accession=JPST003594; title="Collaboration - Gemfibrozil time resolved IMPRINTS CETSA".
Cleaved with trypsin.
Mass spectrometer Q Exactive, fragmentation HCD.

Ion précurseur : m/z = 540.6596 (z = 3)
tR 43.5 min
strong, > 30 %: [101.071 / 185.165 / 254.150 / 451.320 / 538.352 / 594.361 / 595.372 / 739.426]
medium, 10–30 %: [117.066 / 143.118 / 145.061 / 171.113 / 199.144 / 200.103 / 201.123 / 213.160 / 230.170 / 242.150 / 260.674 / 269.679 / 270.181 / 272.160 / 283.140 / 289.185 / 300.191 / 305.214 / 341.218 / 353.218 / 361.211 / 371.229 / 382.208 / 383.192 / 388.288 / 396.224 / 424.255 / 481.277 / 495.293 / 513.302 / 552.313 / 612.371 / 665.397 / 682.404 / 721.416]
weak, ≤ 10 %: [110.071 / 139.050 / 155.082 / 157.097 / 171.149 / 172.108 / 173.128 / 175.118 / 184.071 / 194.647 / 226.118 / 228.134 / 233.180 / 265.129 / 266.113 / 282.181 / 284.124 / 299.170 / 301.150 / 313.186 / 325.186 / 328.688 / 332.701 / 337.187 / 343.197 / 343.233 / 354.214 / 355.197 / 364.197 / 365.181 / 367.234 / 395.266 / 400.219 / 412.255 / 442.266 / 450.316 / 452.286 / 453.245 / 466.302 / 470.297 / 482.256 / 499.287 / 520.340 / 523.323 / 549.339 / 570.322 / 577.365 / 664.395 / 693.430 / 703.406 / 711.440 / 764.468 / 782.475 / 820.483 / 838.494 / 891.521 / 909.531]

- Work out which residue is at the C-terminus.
  Lysine, K.

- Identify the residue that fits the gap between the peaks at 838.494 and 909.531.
  Gap 71.037: alanine (A), residue mass 71.037.

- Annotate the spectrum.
  imm. Q (101.071), internal GS-CO (117.066), internal VA-CO (143.118), internal GS (145.061), internal VG (157.097), internal VA (171.113), internal VV-CO (171.149), internal QA-CO (172.108), internal TV-CO (173.128), a2 (185.165), internal VV (199.144), internal QA (200.103), internal TV (201.123), b2 (213.160), internal AVG (228.134), internal LQ (242.150), internal ATV-H2O (254.150), y2-H2O 2+ (260.674), y2 2+ (269.679), internal VVA (270.181), internal ATV (272.160), internal TVV-H2O (282.181), internal QAT-H2O (283.140), y3-H2O 2+ (289.185), internal TVV (300.191), internal QAT (301.150), intact tag (305.214), internal LQA (313.186), y4-H2O 2+ (332.701), b3 (341.218), y5-H2O 2+ (361.211), internal ATVV (371.229), internal QATV (400.219), b4 (412.255), y1 (451.320), b5-H2O (495.293), b5 (513.302), y2-H2O (520.340), y2 (538.352), y3-H2O (577.365), b6-H2O (594.361), y3 (595.372), b6 (612.371), y4-H2O (664.395), y4 (682.404), b7-H2O (693.430), b7 (711.440), y5-H2O (721.416), y5 (739.426), b8-H2O (764.468), b8 (782.475), y6-H2O (820.483), y6 (838.494), y7-H2O (891.521), y7 (909.531)

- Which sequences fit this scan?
  1. VLQATVVAVGSGSK[TMTpro] (near certain, 99%)

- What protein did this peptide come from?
  10 kDa heat shock protein, mitochondrial (HSPE1, P61604), residues 41 to 54.

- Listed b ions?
  b2, b3, b4, b5, b6, b7 and b8.

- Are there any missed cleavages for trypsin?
  No.